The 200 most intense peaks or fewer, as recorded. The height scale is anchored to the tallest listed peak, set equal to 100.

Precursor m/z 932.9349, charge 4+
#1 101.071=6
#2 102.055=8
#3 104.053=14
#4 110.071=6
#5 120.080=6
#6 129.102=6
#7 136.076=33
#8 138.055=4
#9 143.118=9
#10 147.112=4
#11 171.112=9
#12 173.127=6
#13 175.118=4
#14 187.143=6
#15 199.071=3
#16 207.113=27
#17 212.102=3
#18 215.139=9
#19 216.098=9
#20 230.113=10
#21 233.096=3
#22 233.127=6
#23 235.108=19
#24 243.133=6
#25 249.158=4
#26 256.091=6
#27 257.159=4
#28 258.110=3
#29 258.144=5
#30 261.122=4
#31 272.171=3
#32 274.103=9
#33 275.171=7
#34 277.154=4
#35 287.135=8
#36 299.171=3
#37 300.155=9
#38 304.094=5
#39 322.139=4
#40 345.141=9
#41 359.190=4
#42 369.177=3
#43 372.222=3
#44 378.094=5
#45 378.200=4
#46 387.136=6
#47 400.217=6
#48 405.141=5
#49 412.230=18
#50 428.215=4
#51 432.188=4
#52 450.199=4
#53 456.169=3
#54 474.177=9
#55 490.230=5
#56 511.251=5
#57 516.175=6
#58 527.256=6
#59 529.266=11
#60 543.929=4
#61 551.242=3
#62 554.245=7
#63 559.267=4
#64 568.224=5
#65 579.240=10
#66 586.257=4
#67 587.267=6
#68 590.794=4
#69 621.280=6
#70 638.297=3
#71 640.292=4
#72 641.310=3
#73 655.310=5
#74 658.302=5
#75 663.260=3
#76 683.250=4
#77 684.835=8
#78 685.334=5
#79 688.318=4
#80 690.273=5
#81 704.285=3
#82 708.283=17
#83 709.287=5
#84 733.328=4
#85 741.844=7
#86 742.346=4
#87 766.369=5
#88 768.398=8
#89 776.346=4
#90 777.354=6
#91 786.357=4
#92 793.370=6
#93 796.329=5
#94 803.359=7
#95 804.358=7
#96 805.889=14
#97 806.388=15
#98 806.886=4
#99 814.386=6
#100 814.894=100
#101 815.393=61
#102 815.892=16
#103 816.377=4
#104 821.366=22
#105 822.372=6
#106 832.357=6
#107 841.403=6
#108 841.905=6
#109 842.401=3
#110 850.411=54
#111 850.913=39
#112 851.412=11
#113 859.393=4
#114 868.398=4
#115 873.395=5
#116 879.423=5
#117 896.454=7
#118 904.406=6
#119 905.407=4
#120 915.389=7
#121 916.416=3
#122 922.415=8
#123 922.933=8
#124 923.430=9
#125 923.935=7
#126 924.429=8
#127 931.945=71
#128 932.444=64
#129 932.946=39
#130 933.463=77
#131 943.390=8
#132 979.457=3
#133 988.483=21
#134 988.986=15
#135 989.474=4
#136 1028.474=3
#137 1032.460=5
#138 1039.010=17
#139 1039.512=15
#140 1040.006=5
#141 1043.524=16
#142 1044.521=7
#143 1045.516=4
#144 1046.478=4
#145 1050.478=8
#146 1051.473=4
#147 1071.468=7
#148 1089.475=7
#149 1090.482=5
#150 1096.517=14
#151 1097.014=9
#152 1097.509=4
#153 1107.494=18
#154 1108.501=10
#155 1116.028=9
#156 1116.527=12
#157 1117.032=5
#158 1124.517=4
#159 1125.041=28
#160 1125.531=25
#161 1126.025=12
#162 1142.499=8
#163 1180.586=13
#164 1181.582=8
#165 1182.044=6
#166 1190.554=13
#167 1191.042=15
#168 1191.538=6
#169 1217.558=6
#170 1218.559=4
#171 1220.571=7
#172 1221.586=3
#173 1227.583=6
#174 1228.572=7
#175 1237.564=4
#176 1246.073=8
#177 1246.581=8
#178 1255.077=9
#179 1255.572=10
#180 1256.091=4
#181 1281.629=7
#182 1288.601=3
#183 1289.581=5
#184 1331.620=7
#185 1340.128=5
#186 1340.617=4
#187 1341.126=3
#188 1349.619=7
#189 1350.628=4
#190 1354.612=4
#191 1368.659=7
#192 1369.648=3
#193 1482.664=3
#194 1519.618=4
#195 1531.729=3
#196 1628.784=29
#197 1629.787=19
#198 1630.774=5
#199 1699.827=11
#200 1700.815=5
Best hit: AYSQEEITQGLEMGDTLYAPYSTHFQLQN[Deamidated]HQK, 95%
Chemical formula: C164H242N42O56S | Calculated monoisotopic mass: 3727.7101 Da | Mass error: +0.1 ppm | Bonds covered: 29 of 31 | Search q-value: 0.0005 | Protein match: Retinoic acid-induced protein 3 (Gprc5a, Q8BHL4) | Measured neutral mass: 3727.710 Da
Ions assigned: 101.071 Imm-Q, 102.055 Imm-E, 104.053 Imm-M, 110.071 Imm-H, 120.080 Imm-F, 129.102 y1-H2O, 136.076 Imm-Y, 143.118 internal-GL-CO, 147.112 y1, 171.112 internal-GL, 187.143 internal-IT-CO, 207.113 a2, 212.102 internal-TQ-H2O, 215.139 internal-IT, 216.098 internal-SQ, 230.113 internal-TQ, 233.127 internal-PY-CO, 235.108 b2, 243.133 internal-EI, 249.158 internal-LY-CO, 256.091 internal-GDT-H2O, 257.159 y2-H2O, 258.110 internal-QE, 258.144 y2-NH3, 261.122 internal-PY, 274.103 internal-GDT, 275.171 y2, 277.154 internal-LY, 287.135 internal-TQG, 299.171 internal-QGL, 300.155 internal-GLE, 304.094 internal-MGD, 322.139 b3, 345.141 internal-SQE, 378.200 internal-TLY, 400.217 internal-ITQG, 405.141 internal-MGDT, 412.230 y3, 428.215 internal-QGLE, 432.188 b4-H2O, 450.199 b4, 511.251 y12+++, 527.256 y4, 551.242 a5, 579.240 b5, 586.257 internal-PYSTH, 590.794 y9++, 655.310 y5, 684.835 y11++, 685.334 y11++ isotope, 690.273 b6-H2O, 708.283 b6, 709.287 b6 isotope, 733.328 internal-PYSTHF, 766.369 y12++, 768.398 y6, 793.370 a7, 803.359 b7-H2O, 804.358 b7-H2O isotope, 805.889 y13-H2O++, 806.388 y13-H2O++ isotope, 806.886 y13-H2O++ 2nd isotope, 814.894 y13++, 815.393 y13++ isotope, 815.892 y13++ 2nd isotope, 821.366 b7, 822.372 b7 isotope, 841.403 y14-H2O++, 841.905 y14-H2O++ isotope, 842.401 y14-H2O++ 2nd isotope, 850.411 y14++, 850.913 y14++ isotope, 851.412 y14++ 2nd isotope, 879.423 y7-NH3, 896.454 y7, 904.406 b8-H2O, 905.407 b8-H2O isotope, 922.415 b8, 922.933 y15-H2O++, 923.430 y15-H2O++ isotope, 923.935 y15-H2O++ 2nd isotope, 924.429 y15-H2O++ 3rd isotope, 988.483 y16++, 988.986 y16++ isotope, 1032.460 b9-H2O, 1039.010 y17++, 1039.512 y17++ isotope, 1040.006 y17++ 2nd isotope, 1043.524 y8, 1044.521 y8 isotope, 1045.516 y8 2nd isotope, 1050.478 b9, 1051.473 b9 isotope, 1089.475 b10-H2O, 1090.482 b10-H2O isotope, 1096.517 y18++, 1097.014 y18++ isotope, 1097.509 y18++ 2nd isotope, 1107.494 b10, 1108.501 b10 isotope, 1116.028 y19-H2O++, 1116.527 y19-H2O++ isotope, 1117.032 y19-H2O++ 2nd isotope, 1125.041 y19++, 1180.586 y9, 1181.582 y9 isotope, 1182.044 y20-NH3++, 1190.554 y20++, 1220.571 b11, 1246.073 y21-H2O++, 1246.581 y21-H2O++ isotope, 1255.077 y21++, 1255.572 y21++ isotope, 1281.629 y10, 1331.620 b12-H2O, 1340.128 y23++, 1349.619 b12, 1350.628 b12 isotope, 1368.659 y11, 1531.729 y12, 1628.784 y13, 1629.787 y13 isotope, 1699.827 y14

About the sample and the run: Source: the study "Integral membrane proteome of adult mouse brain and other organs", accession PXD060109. Sample organism: Mus musculus. Recorded for this sample: genotype: wild type; material: lung; extract: integral membrane fraction (carbonate-extracted); time: adult. Digested with trypsin.